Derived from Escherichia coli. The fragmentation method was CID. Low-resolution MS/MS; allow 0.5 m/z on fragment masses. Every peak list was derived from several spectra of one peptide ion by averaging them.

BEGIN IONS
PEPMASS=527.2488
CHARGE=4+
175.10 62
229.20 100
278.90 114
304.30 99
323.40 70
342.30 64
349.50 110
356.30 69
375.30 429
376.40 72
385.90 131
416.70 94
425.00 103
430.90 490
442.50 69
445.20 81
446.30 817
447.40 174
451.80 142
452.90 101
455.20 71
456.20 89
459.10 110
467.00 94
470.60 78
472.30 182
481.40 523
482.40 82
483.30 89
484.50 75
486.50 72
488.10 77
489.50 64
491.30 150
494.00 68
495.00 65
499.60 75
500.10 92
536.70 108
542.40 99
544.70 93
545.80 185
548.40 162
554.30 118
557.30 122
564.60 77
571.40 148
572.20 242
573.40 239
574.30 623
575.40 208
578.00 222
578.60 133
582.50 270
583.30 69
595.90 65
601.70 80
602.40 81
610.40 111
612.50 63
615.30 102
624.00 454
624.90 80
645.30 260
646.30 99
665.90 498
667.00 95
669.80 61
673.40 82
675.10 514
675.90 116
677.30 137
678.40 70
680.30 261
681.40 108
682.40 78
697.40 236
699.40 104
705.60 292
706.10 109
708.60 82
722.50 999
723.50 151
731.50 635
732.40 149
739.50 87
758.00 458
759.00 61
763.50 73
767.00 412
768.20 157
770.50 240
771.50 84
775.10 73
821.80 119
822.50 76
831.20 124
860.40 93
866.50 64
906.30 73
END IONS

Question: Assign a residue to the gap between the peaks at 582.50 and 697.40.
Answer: The observed gap, 114.90, agrees with the residue mass of aspartate (D), 115.03.

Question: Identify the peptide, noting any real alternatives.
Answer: RPGAEADYTEEEIAQAAER
Confidence: near certain

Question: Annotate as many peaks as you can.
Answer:
722.50  b13-H2O++
446.30  y4
731.50  b13++
574.30  y5
481.40  b9++
675.10  b12++
665.90  b12-H2O++
430.90  b8++
758.00  b14-H2O++
624.00  y11++
375.30  y3
767.00  b14++
705.60  y12++
582.50  b6
645.30  y6
697.40  b7
575.40  y5 isotope
545.80  b10++
447.40  y4 isotope
831.20  b15++
610.40  b11++
349.50  b7++
304.30  y2
646.30  y6 isotope
860.40  b8
376.40  y3 isotope
323.40  y6++
866.50  b16++
175.10  y1